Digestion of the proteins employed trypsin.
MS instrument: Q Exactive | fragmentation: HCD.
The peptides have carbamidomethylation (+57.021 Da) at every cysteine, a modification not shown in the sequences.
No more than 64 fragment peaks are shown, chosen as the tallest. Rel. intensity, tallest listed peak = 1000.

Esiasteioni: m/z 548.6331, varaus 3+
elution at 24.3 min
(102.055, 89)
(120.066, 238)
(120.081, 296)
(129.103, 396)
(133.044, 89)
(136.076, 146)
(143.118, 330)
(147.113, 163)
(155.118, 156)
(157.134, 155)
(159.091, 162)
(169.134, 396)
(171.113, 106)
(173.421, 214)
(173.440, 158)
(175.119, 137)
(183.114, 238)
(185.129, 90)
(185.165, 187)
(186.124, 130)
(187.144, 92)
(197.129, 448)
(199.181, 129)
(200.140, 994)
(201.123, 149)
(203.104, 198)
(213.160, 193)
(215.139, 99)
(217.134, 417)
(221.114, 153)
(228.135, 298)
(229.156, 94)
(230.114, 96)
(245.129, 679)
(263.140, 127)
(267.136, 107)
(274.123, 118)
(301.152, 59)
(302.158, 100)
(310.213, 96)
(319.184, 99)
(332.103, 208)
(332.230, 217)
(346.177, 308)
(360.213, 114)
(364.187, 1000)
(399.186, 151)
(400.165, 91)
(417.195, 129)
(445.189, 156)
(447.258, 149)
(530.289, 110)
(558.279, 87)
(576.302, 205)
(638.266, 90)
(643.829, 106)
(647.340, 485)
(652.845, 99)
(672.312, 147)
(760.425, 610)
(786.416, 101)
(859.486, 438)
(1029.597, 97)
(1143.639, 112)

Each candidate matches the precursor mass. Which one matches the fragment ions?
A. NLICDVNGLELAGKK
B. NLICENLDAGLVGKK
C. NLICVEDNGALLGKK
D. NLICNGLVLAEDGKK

It is D, NLICNGLVLAEDGKK.

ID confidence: 0.99
Peak labels:
y1 147.113
y3 332.230
y4 447.258
y5 576.302
y6 647.340
y7 760.425
y8 859.486
y10 1029.597
y11 1143.639
b2 228.135
b6 672.312
y1-H2O 129.103
y5-H2O 558.279
y12-NH3++ 643.829
a2 200.140
internal-DGK 301.152
internal-CNG 332.103
internal-ICNG 445.189
Imm-E 102.055
Imm-C(cam) 133.044